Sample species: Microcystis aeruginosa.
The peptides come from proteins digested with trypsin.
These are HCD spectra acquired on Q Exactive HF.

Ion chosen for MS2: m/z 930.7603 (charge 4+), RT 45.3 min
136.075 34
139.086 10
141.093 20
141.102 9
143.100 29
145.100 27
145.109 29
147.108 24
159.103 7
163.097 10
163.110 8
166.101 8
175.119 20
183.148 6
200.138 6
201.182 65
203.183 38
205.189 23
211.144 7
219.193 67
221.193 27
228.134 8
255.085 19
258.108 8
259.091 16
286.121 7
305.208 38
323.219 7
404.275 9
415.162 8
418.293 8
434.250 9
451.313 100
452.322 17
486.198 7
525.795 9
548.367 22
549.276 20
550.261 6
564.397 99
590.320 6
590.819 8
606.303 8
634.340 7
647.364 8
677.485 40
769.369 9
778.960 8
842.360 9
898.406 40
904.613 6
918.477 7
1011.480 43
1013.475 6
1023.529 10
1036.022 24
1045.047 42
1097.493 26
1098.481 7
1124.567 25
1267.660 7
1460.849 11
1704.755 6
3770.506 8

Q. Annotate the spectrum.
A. {"136.075": "imm Y", "258.108": "int. GEA", "286.121": "int. PMG", "305.208": "whole tag", "415.162": "int. PMGE", "434.250": "b1", "451.313": "y1", "486.198": "int. PMGEA", "549.276": "b2", "564.397": "y2", "606.303": "b3", "677.485": "y3", "769.369": "b4", "898.406": "b5", "904.613": "y5", "1011.480": "b6", "1036.022": "b13-H2O 2+", "1045.047": "b13 2+", "1124.567": "b7"}

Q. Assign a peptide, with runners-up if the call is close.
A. (itraq8)-EDGYELISEQSTK(itraq8)PMGEALENLILK(itraq8) (very strong)

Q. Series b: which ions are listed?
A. b1, b2, b3, b4, b5, b6, b7 and b13.

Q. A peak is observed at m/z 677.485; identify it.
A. The identity of the m/z 677.485 peak is y3: the last 3 residues (ILK), charge 1+.